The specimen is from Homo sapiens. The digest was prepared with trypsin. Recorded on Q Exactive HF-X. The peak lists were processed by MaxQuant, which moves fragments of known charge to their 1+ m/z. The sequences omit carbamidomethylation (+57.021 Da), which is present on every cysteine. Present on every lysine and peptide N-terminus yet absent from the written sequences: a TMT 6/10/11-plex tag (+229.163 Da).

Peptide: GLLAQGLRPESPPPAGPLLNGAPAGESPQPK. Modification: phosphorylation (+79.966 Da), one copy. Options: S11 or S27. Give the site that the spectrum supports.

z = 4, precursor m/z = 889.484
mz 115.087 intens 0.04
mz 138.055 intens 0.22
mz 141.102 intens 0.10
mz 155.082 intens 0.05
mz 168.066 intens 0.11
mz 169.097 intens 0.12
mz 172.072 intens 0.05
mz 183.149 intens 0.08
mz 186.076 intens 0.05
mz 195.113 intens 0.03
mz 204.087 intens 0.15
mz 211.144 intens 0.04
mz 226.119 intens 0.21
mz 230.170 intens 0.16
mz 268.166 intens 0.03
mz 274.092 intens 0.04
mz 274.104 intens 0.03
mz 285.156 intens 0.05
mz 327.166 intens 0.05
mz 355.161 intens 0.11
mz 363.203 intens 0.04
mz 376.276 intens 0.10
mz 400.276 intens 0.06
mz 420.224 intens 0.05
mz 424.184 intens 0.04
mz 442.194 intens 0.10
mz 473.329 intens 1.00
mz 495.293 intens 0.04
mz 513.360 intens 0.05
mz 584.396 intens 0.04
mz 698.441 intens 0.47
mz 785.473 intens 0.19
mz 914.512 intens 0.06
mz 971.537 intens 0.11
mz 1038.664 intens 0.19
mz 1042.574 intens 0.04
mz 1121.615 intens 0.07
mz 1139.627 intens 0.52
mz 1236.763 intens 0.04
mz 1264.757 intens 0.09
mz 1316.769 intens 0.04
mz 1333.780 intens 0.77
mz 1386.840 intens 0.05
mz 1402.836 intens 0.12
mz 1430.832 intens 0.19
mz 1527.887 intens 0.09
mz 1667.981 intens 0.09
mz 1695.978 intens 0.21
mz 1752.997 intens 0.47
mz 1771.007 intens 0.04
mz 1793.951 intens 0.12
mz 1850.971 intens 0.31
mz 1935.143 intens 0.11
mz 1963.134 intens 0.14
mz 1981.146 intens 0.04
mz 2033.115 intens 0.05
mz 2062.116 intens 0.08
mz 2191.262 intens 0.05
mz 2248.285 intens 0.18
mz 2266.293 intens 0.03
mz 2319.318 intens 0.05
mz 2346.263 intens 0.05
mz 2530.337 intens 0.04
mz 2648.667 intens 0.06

The location is S11: GLLAQGLRPES[Phospho]PPPAGPLLNGAPAGESPQPK. With the modification on S11 there is a fit to y5 at 785.473, y9 at 1139.627 and b16 at 1850.971; with it on S27 there is not.

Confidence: near certain, 99%
Peak annotations: internal PA-CO 141.102, internal GP 155.082, internal PA 169.097, internal NG 172.072, internal PL-CO 183.149, internal PP 195.113, internal PL 211.144, internal PQ 226.119, tag ion 230.170, internal GPL 268.166, internal GES 274.104, internal LNG 285.156, internal PAGE 355.161, internal PPPA 363.203, y1 376.276, b2 400.276, internal PPPAG 420.224, internal ESPQ 442.194, y2 473.329, internal PLLNG 495.293, b3 513.360, b4 584.396, y4 698.441, y5 785.473, y6 914.512, y7 971.537, b8 1038.664, y8 1042.574, y9-H2O 1121.615, y9 1139.627, a10 1236.763, b10 1264.757, b11-H3PO4 1333.780, b12-H3PO4 1430.832, b13-H3PO4 1527.887, b15-H3PO4 1695.978, b16-H3PO4 1752.997, b15 1793.951, b16 1850.971, b18-H3PO4 1963.134